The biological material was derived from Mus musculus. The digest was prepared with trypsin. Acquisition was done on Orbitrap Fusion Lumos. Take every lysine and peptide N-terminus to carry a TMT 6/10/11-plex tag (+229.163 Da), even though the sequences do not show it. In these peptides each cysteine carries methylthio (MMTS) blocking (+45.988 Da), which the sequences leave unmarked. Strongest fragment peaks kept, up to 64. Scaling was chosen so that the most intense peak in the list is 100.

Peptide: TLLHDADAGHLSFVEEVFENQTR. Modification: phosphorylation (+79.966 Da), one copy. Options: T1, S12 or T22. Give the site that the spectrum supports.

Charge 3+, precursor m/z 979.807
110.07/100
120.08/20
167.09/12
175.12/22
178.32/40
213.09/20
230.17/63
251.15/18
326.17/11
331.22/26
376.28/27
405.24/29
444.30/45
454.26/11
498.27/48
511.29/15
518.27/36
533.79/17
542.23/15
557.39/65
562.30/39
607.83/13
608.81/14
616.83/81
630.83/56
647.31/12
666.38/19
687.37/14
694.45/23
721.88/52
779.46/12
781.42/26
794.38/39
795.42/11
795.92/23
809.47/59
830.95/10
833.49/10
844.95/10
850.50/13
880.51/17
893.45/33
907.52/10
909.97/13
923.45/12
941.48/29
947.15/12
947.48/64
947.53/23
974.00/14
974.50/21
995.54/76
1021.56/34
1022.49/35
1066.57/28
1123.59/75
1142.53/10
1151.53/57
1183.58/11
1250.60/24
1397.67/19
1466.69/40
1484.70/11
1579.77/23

The location is S12: TLLHDADAGHLS[Phospho]FVEEVFENQTR. Looking at y4 at 518.27, y6 at 794.38 and y9 at 1151.53, the match is with S12, not with T22. Supporting ion data: b3 at 557.39, b7 at 995.54 and b9 at 1123.59. Fit: S12, not T1.

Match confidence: 0.99
Interpreted peaks: 175.12 (y1 +R), 518.27 (y4 +NQT), 647.31 (y5 +E), 794.38 (y6 +F), 893.45 (y7 +V), 1022.49 (y8 +E), 1151.53 (y9 +E), 1250.60 (y10 +V), 1397.67 (y11 +F), 331.22 (b1 +T), 444.30 (b2 +L), 557.39 (b3 +L), 694.45 (b4 +H), 809.47 (b5 +D), 405.24 (b5²⁺), 880.51 (b6 +A), 995.54 (b7 +D), 498.27 (b7²⁺), 1066.57 (b8 +A), 533.79 (b8²⁺), 1123.59 (b9 +G), 562.30 (b9²⁺), 630.83 (b10²⁺ +H), 687.37 (b11²⁺ +L), 1466.69 (y12-H3PO4), 1579.77 (y13-H3PO4), 721.88 (b12-H3PO4²⁺), 795.42 (b13-H3PO4²⁺), 844.95 (b14-H3PO4²⁺), 974.00 (b16-H3PO4²⁺), 947.15 (parent-H3PO4³⁺), 251.15 (internal LH), 110.07 (Imm-H), 120.08 (Imm-F), 230.17 (cleaved tag), 974.50 (b16-H3PO4²⁺ isotope)